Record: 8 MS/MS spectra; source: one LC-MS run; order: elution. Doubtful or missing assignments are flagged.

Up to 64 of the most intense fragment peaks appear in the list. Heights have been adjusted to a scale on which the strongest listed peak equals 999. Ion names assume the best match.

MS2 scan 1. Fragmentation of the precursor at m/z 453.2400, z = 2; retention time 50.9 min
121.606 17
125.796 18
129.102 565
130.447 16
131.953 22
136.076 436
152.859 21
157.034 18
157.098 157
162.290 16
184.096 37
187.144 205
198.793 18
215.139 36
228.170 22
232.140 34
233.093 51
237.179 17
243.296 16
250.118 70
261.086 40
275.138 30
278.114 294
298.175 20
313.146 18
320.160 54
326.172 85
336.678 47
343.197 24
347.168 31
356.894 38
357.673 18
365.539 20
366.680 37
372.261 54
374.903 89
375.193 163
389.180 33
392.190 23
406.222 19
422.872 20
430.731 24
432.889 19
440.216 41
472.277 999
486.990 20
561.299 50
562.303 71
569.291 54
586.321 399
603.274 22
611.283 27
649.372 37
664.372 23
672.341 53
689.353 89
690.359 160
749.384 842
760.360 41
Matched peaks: 472.277 y3+ +PK[+100.0160]K | 586.321 y4+ +N | 749.384 y5+ +Y | 375.193 y5++ | 157.098 b2+ +GV | 320.160 b3+ +Y | 569.291 y4-NH3+ | 366.680 y5-NH3++ | 129.102 a2+ | 250.118 YN-CO internal | 278.114 YN internal | 298.175 PK[+100.0160]-CO internal | 326.172 PK[+100.0160] internal | 440.216 NPK[+100.0160] internal | 603.274 YNPK[+100.0160] internal | 136.076 immonium Y
Best match: GVYNPK[+100.0160]K (confidence 0.65); GVYNPKK[+100.0160] (confidence 0.05); something else (confidence 0.30)

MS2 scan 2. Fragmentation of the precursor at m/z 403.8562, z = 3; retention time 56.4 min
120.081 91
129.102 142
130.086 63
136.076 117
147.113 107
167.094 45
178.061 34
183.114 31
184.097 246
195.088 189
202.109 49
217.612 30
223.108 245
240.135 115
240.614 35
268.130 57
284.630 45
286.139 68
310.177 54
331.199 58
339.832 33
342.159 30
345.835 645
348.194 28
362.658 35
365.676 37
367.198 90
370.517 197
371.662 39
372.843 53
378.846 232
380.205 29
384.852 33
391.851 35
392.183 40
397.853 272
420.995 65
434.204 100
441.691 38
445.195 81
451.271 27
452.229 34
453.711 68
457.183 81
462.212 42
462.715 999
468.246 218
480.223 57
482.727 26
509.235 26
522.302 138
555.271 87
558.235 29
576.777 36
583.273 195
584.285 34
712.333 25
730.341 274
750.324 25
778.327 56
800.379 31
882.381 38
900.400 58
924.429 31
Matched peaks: 147.113 y1+ +K | 310.177 y2+ +Y | 367.198 y3+ +G | 468.246 y4+ +T | 583.273 y5+ +D | 730.341 y6+ +F | 365.676 y6++ | 434.204 y7++ +H | 924.429 y8+ +G | 462.715 y8++ | 576.777 y9++ +K[+100.0160] | 384.852 y9+++ | 286.139 b2+ +GK[+100.0160] | 480.223 b4+ +GH | 240.614 b4++ | 371.662 b6++ +FD | 129.102 y1-H2O+ | 130.086 y1-NH3+ | 712.333 y6-H2O+ | 453.711 y8-H2O++ | 268.130 b2-H2O+ | 462.212 b4-H2O+ | 362.658 b6-H2O++ | 882.381 b8-H2O+ | 441.691 b8-H2O++ | 452.229 a4+ | 397.853 precursor-H2O+++ | 167.094 GH-CO internal | 195.088 GH internal | 342.159 GHF internal | 457.183 GHFD internal | 120.081 immonium F | 136.076 immonium Y
Best match: GK[+100.0160]GHFDTGYK (confidence 0.99)

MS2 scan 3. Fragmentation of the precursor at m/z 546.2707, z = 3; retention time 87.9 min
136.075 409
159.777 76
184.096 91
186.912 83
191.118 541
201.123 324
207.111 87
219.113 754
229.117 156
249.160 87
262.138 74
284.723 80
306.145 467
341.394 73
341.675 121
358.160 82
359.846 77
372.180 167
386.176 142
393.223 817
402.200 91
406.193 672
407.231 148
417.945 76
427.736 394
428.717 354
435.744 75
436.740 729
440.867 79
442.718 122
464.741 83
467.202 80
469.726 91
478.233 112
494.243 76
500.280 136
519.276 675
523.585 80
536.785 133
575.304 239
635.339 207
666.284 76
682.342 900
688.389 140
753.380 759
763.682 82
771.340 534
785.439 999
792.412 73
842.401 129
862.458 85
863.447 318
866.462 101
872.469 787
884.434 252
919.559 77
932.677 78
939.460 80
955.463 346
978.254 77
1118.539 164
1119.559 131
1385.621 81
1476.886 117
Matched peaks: 262.138 y2+ +DK | 406.193 y4+ +GS | 519.276 y5+ +I | 682.342 y6+ +Y | 341.675 y6++ | 753.380 y7+ +A | 866.462 y8+ +L | 771.340 b6+ | 386.176 b6++ | 884.434 b7+ +L | 442.718 b7++ | 955.463 b8+ +A | 478.233 b8++ | 1118.539 b9+ +Y | 469.726 b8-NH3++ | 136.075 immonium Y
Best match: YNHK[+100.0160]GALAYIGSDK (confidence 0.90)

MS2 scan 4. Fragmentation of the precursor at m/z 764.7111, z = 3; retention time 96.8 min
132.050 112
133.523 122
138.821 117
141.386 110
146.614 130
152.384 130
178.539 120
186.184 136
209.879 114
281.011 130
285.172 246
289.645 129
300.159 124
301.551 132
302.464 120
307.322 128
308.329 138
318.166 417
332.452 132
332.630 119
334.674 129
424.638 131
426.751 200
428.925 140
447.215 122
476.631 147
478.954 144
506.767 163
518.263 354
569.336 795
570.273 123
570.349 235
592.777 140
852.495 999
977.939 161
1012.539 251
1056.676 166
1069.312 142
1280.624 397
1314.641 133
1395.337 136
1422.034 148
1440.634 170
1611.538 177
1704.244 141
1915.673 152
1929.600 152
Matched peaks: 569.336 y5+ | 285.172 y5++ | 852.495 y8+ +PSV | 426.751 y8++ | 1012.539 y9+ +C[+57.0215] | 506.767 y9++ | 1280.624 b10+ | 1440.634 b11+ +C[+57.0215]
Best match: VIDHTLDEK[+100.0160]EC[+57.0215]PSVPPTVR (confidence 0.60); something else (confidence 0.40)

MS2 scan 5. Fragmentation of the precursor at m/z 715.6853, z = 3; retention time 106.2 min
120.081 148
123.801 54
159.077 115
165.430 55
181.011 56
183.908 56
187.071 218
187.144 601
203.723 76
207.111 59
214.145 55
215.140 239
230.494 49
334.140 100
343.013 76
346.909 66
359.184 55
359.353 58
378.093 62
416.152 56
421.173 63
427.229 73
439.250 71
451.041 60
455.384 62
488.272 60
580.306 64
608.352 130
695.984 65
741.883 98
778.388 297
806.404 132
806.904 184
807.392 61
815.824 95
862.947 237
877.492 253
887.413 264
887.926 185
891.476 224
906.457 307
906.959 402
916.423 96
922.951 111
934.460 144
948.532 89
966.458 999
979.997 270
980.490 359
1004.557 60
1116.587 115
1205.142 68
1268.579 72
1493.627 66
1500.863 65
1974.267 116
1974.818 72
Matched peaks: 608.352 y5+ | 877.492 y8+ +PTA | 439.250 y8++ | 948.532 y9+ +A | 741.883 y13++ | 806.404 y14++ +E | 862.947 y15++ +L | 906.457 y16++ +S | 979.997 y17++ +F | 187.071 b2+ +GE | 334.140 b3+ +F | 421.173 b4+ +S | 1268.579 b11+ | 159.077 a2+ | 120.081 immonium F | 806.904 y14++ isotope | 906.959 y16++ isotope
Best match: GEFSLEFSHYAPTAPHVQK (confidence 0.90)

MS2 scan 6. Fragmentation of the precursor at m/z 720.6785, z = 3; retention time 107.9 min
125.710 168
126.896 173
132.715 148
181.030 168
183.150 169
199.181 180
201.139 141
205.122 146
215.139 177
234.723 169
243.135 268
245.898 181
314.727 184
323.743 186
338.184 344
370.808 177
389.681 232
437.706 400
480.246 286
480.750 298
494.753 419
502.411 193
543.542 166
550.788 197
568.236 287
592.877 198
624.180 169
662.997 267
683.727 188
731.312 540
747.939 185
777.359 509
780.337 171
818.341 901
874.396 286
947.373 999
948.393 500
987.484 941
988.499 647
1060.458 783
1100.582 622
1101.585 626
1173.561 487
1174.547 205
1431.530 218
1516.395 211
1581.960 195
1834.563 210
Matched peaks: 338.184 y2+ +YR | 568.236 y4+ +DD | 731.312 y5+ +Y | 818.341 y6+ +S | 947.373 y7+ +E | 1060.458 y8+ +I | 1173.561 y9+ +I | 777.359 b6+ | 874.396 b7+ +P | 437.706 b7++ | 987.484 b8+ +I | 1100.582 b9+ +I | 550.788 b9++ | 215.139 IE-CO internal | 243.135 IE internal | 1101.585 b9+ isotope
Best match: K[+100.0160]GTM[+15.9949]KDPIIIESYDDYR (confidence 0.50); KGTM[+15.9949]K[+100.0160]DPIIIESYDDYR (confidence 0.50)

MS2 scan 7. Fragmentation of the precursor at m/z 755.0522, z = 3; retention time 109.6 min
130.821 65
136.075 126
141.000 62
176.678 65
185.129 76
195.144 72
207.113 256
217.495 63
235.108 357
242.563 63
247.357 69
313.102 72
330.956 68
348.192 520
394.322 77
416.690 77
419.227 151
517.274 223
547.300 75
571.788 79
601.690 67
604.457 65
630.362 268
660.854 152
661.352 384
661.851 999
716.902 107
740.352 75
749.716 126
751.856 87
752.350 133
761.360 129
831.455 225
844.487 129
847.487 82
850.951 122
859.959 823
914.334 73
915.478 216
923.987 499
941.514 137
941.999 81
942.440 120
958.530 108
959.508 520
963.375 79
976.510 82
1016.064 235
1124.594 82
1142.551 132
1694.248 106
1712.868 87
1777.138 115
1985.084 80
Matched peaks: 517.274 y5+ | 630.362 y6+ +I | 844.487 y8+ +TL | 958.530 y9+ +N | 661.352 y12++ +ISY | 942.440 b7+ | 1142.551 b9+ +IS | 571.788 b9++ | 941.514 y9-NH3+ | 751.856 b12-H2O++ | 752.350 b12-NH3++ | 136.075 immonium Y
Best match: YK[+100.0160]GHLENISYNTLIGAQNK (confidence 0.90)

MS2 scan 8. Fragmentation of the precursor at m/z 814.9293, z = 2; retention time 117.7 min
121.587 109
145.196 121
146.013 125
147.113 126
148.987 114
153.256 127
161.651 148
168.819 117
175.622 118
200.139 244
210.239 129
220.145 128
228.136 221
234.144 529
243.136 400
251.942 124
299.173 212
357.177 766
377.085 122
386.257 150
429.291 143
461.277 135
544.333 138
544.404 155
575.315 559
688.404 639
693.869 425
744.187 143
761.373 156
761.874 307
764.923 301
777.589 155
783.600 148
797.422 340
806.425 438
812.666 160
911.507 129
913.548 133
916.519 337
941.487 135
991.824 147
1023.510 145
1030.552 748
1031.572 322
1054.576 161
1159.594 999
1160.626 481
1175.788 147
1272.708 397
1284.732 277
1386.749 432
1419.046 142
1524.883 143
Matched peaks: 147.113 y1+ +K | 234.144 y2+ +S | 461.277 y4+ +NL | 575.315 y5+ +N | 688.404 y6+ +I | 916.519 y7+ +K[+100.0160] | 1030.552 y8+ +N | 1159.594 y9+ +E | 1272.708 y10+ +L | 1386.749 y11+ +N | 693.869 y11++ | 243.136 b2+ +LE | 357.177 b3+ +N | 806.425 precursor-NH3++ | 200.139 NL-CO internal | 228.136 NL internal
Best match: LENLENK[+100.0160]INNLSK (confidence 0.99)

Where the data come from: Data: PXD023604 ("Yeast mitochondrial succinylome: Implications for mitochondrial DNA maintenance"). Sample from Saccharomyces cerevisiae. The study maps lysine succinylation of proteins in purified mitochondria of Saccharomyces cerevisiae. Mitoplasts from wild type and an LSC1 deletion strain (succinyl-CoA ligase subunit) were analysed in biological triplicates, with anti-succinyllysine enrichment and a protein background aliquot. Experimental condition: material: mitochondria (mitoplasts); genotype: wild type; extract: anti-succinyllysine enrichment. Protease: trypsin. Data were collected with HCD fragmentation on LTQ Orbitrap Elite.